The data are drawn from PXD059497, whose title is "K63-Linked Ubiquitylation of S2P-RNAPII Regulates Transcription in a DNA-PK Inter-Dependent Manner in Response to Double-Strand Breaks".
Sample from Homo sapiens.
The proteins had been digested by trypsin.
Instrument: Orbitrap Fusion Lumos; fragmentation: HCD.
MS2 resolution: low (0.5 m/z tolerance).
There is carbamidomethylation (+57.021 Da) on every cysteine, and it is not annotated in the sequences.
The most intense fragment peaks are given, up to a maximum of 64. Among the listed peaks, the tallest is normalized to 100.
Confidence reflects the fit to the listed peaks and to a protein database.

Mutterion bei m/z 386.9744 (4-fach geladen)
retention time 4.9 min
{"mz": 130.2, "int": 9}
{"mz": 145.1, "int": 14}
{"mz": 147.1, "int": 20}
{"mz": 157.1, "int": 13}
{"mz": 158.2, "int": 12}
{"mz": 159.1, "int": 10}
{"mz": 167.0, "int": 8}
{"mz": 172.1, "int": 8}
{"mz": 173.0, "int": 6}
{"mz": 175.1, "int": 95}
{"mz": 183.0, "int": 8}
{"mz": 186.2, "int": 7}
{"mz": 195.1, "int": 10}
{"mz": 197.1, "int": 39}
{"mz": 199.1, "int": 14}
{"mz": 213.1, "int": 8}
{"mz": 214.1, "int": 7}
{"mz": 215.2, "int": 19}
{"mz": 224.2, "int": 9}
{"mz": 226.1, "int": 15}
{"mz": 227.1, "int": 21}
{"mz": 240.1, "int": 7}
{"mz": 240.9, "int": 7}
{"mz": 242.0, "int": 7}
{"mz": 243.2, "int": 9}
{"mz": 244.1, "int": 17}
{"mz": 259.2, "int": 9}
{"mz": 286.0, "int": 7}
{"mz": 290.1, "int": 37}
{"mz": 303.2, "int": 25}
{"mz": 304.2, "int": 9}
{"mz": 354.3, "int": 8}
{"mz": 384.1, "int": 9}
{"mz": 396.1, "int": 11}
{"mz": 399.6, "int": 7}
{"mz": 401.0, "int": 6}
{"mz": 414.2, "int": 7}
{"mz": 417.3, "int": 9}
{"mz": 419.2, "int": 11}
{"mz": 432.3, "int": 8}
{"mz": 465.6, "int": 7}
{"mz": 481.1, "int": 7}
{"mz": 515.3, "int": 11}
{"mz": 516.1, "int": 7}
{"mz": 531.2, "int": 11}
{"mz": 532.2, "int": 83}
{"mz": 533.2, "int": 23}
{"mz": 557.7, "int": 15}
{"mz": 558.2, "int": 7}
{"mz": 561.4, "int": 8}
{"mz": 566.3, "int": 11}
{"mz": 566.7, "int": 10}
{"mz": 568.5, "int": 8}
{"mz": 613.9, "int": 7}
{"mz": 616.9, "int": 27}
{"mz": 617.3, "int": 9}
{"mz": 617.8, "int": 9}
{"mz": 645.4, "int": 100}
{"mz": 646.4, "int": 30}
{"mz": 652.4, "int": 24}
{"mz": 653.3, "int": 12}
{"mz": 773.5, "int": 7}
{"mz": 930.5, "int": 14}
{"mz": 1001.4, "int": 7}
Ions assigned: 175.1 (y(1)), 303.2 (y(2)), 432.3 (y(3)), 561.4 (y(4)), 531.2 (y(8)++), 354.3 (y(8)+++), 566.3 (y(9)++), 616.9 (y(10)++), 652.4 (y(11)++), 242.0 (b(2)), 243.2 (b(5)++), 224.2 (b(2)-H2O), 157.1 (y(1)-H2O or b(3)++), 396.1 (y(6)++ or b(4)-H2O)
Candidate: IKATAIRTEEEKR
Match confidence: confident, 99%
Mods: none
Share of listed intensity explained: 26%
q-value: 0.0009
Species: Homo sapiens